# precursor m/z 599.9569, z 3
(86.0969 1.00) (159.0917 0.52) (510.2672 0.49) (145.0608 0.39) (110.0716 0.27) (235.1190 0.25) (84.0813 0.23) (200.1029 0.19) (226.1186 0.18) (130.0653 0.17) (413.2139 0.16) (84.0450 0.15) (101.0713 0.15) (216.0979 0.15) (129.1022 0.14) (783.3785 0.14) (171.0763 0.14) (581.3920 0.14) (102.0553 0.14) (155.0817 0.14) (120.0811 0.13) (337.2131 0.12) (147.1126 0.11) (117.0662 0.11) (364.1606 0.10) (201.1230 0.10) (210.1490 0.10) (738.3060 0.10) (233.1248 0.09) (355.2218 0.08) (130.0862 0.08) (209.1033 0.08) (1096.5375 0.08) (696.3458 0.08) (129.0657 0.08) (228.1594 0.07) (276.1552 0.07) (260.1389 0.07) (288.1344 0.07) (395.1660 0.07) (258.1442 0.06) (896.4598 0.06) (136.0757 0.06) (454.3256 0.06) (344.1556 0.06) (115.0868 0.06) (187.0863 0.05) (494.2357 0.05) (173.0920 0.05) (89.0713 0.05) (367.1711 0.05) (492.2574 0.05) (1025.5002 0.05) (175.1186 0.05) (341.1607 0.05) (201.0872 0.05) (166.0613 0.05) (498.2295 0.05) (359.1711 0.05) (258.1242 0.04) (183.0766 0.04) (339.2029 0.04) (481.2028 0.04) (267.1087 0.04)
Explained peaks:
147.1126 y1 +K
276.1552 y2 +E
413.2139 y3 +H
510.2672 y4 +P
696.3458 y5 +W
783.3785 y6 +S
896.4598 y7 +L
1025.5002 y8 +E
1096.5375 y9 +A
145.0608 b2 +SG
216.0979 b3 +A
344.1556 b4 +Q
129.1022 y1-H2O
130.0862 y1-NH3
258.1442 y2-H2O
492.2574 y4-H2O
498.2295 b6-H2O
117.0662 a2
129.0657 internal GA
155.0817 internal AT-H2O
173.0920 internal AT
183.0766 internal AE-H2O
200.1029 internal AQ
201.0872 internal AE
201.1230 internal LS
235.1190 internal PH
258.1242 internal WA
260.1389 internal TW-CO
267.1087 internal HE
288.1344 internal TW
341.1607 internal ATW-H2O
359.1711 internal ATW
364.1606 internal PHE
84.0450 immonium E-H2O
84.0813 immonium K-NH3
86.0969 immonium L/I
101.0713 immonium Q
102.0553 immonium E
110.0716 immonium H
159.0917 immonium W
Proposed peptide: SGAQATWAELSWPHEK [99%]
Calculated monoisotopic mass: 1796.8482 Da
Cleavages seen: 12 of 15
Protein: Hemopexin (Hpx, P20059)
Species: Rattus norvegicus
Neutral mass: 1796.849 Da
Residues the ladder does not order: S1-G2, A5-W7

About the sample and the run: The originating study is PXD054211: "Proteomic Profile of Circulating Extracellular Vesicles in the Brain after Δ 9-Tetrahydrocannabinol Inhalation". Sample: Rattus norvegicus. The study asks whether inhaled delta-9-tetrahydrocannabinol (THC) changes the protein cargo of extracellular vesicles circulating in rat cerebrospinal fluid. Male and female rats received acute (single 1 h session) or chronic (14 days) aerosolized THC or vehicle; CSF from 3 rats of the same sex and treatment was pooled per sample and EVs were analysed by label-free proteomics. Sample details: strain: Wistar; material: cerebrospinal fluid extracellular vesicles; extract: size-exclusion EV isolation, RIPA lysis, tryptic digest. Peptides were produced with trypsin as the protease. MS used: Q Exactive HF-X.